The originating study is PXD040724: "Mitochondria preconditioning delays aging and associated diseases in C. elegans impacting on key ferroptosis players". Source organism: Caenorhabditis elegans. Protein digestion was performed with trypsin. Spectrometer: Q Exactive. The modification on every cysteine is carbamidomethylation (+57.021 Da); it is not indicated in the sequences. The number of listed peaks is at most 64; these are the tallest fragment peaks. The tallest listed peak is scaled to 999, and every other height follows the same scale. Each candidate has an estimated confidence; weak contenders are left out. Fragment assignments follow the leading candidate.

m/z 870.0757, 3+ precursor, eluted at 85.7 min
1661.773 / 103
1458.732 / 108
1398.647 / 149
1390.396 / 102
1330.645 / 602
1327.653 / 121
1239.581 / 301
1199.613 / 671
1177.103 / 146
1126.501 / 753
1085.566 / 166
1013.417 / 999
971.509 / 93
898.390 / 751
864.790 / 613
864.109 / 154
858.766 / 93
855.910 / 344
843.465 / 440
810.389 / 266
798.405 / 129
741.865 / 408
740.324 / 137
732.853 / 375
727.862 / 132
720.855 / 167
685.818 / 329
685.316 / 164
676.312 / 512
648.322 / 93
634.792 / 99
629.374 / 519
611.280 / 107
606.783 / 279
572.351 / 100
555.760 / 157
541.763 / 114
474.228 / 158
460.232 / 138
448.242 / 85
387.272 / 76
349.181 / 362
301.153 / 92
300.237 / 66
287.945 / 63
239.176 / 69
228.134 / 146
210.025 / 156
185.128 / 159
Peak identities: {"b3": 301.153, "y3": 349.181, "b8++": 474.228, "b9++": 555.760, "y5": 611.280, "b11++": 634.792, "b12-H2O++": 676.312, "b12++": 685.316, "b13-H2O++": 732.853, "y6": 740.324, "b13++": 741.865, "b14++": 798.405, "b7": 810.389, "b15++": 855.910, "y8": 898.390, "y9": 1013.417, "y10": 1126.501, "y11": 1239.581, "y15": 1661.773}
Leading candidate: KGDQLHMHYTGTLLDGTEFDSSR [99%]
Mods: none; Error: +1.1 ppm; Backbone bonds with an ion: 12 of 22; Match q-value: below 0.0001; Taxon: Caenorhabditis elegans; Neutral mass: 2607.205 Da